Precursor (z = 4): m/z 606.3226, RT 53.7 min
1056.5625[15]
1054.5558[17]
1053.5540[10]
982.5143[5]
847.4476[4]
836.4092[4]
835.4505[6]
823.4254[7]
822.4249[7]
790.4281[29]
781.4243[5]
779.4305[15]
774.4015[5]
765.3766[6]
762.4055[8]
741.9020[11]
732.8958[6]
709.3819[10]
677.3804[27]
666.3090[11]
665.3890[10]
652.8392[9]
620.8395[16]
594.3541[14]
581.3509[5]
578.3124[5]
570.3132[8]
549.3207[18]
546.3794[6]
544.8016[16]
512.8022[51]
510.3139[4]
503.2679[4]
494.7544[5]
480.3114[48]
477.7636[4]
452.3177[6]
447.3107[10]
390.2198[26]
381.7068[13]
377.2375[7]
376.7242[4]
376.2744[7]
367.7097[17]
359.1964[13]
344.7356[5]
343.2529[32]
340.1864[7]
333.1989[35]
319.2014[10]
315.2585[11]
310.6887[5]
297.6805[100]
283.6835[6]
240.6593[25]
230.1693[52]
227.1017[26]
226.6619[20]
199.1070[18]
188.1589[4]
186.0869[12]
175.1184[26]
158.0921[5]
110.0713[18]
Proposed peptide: [TMT6plex]-IHNANPELTDGQIQAM[Oxidation]LRR 99%
Modifications: a TMT 6/10/11-plex tag on the N-terminus and oxidation on M16 | Formula: C99[13C]4H173N32[15N]O32S | Precursor error: -5.6 ppm | Explained intensity: 71% | Backbone bonds with an ion: 10 of 18 | Order not fixed by the main ion series: P6-E7, T9-D10, G11-I13, Q14-R18
Fragment ions: 175.1184 (y(1)); 790.4281 (y(6)); 544.8016 (y(9)^2); 652.8392 (y(11)^2); 709.3819 (y(12)^2); 822.4249 (y(14)^2); 343.2529 (b(1)); 480.3114 (b(2)); 240.6593 (b(2)^2); 594.3541 (b(3)); 297.6805 (b(3)^2); 665.3890 (b(4)); 333.1989 (b(4)^2); 779.4305 (b(5)); 390.2198 (b(5)^2); 503.2679 (b(7)^2); 158.0921 (y(1)-NH3); 512.8022 (y(9)-CH4SO^2); 620.8395 (y(11)-CH4SO^2); 677.3804 (y(12)-CH4SO^2); 762.4055 (b(5)-NH3); 381.7068 (b(5)-NH3^2); 494.7544 (b(7)-NH3^2); 315.2585 (a(1)); 452.3177 (a(2)); 186.0869 (int. NA); 199.1070 (int. PE-CO); 227.1017 (int. PE); 340.1864 (int. PEL); 110.0713 (imm. H); 230.1693 (cleaved tag)

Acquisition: In terms of species, the sample is from Mus musculus. The sample: material: CD4+ T cell blasts; extract: streptavidin affinity purification; mixed: p110δ-AviTag vs control pull-down, unstimulated vs TCR-stimulated. The protease used was trypsin. Mass spectrometer Q Exactive Plus, fragmentation HCD.